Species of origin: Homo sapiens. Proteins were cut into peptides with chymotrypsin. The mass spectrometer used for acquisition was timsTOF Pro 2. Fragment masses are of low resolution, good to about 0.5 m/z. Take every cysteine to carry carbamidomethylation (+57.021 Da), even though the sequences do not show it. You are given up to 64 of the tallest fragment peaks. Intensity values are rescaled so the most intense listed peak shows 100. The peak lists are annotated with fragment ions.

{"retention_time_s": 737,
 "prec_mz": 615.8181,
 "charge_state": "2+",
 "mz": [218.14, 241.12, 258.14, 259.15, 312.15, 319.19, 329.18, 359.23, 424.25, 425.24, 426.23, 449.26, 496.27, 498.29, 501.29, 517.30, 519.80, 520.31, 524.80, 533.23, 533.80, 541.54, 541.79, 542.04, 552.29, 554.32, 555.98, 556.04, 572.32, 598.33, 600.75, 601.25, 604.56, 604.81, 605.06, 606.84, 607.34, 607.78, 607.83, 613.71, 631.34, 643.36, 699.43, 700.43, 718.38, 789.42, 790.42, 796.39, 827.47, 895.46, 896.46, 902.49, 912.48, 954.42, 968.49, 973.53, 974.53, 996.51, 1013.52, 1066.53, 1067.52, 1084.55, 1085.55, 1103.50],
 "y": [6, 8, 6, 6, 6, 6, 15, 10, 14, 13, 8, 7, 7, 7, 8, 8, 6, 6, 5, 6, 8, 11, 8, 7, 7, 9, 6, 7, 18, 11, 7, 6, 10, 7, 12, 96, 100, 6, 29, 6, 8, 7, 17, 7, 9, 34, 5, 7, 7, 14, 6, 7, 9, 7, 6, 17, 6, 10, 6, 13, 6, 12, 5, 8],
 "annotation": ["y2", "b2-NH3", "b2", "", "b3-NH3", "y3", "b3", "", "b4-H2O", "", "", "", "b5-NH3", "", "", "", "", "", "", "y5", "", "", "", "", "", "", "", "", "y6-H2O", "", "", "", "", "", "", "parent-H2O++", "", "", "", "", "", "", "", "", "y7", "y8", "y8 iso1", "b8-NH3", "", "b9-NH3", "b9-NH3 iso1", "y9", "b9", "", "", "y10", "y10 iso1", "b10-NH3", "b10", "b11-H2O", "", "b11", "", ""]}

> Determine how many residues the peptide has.
Its length is 12 residues.

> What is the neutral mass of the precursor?
1229.622 Da, the result of (m/z minus 1.00728) times 2.

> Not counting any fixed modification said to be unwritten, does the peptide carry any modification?
No, there is none to report.

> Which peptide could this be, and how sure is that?
QEALAKGDVTAQ (0.99)

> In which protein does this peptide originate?
Superoxide dismutase [Mn], mitochondrial (SOD2, P04179), residues 70 to 81.

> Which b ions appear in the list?
b2, b3, b9, b10 and b11.